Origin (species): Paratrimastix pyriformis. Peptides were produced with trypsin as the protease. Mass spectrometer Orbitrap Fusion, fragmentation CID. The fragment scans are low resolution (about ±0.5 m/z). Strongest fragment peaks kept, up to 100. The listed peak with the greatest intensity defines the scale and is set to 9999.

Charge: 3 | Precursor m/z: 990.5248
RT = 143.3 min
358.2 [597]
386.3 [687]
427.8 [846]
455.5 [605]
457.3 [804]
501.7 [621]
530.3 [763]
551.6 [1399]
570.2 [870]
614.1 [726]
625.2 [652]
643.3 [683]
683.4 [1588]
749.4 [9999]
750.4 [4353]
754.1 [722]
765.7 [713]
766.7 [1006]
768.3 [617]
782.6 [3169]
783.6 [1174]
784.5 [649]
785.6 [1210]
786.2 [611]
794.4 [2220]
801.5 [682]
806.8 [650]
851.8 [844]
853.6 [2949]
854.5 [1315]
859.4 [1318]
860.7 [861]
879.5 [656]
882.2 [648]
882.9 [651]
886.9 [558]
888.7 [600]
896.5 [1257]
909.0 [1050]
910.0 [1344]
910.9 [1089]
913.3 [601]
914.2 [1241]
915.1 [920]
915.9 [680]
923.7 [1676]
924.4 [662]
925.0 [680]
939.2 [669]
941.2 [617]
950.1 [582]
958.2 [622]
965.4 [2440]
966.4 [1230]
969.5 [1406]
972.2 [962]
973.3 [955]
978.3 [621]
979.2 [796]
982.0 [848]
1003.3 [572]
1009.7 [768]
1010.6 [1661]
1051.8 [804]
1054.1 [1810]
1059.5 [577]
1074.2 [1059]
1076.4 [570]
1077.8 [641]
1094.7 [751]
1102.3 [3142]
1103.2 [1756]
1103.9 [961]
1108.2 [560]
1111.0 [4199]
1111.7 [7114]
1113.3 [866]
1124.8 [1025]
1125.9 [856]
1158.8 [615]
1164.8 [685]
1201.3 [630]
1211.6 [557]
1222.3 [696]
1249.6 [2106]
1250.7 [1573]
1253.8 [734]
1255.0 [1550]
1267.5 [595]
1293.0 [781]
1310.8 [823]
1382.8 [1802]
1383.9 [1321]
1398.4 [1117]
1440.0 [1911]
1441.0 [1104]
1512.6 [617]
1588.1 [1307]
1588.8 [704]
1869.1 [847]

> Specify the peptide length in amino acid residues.
27 residues long.

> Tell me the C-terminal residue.
The residue is arginine (R).

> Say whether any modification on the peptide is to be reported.
Yes, it is modified: a TMT 6/10/11-plex tag on the N-terminus.

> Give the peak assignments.
| m/z | ion |
|---|---|
| 749.4 | y7 |
| 965.4 | y9 |
| 1102.3 | y10 |
| 1249.6 | y11 |
| 794.4 | y15^2 |
| 859.4 | y16^2 |
| 923.7 | y17^2 |
| 1094.7 | y21^2 |
| 386.3 | b2 |
| 457.3 | b3 |
| 570.2 | b4 |
| 683.4 | b5 |
| 782.6 | b6 |
| 853.6 | b7 |
| 1009.7 | b9 |
| 1124.8 | b10 |
| 1253.8 | b11 |
| 1382.8 | b12 |
| 1440.0 | b13 |
| 1003.3 | b18^2 |
| 1111.0 | b20^2 |
| 1398.4 | b26^2 |
| 785.6 | y15-18^2 |
| 358.2 | a2 |
| 750.4 | y7 13C |
| 783.6 | b6 13C |
| 854.5 | b7 13C |
| 966.4 | y9 13C |
| 1103.2 | y10 13C |
| 1125.9 | b10 13C |
| 1250.7 | y11 13C |
| 1383.9 | b12 13C |
| 1441.0 | b13 13C |

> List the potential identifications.
(tmt)-GVALLVAGVDEEGPALFHTDPSGAYVR
Match probability: 0.99

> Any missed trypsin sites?
None were missed.

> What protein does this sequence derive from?
Proteasome subunit alpha type (PAPYR_3593, A0ABQ8US79), residues 135 to 161.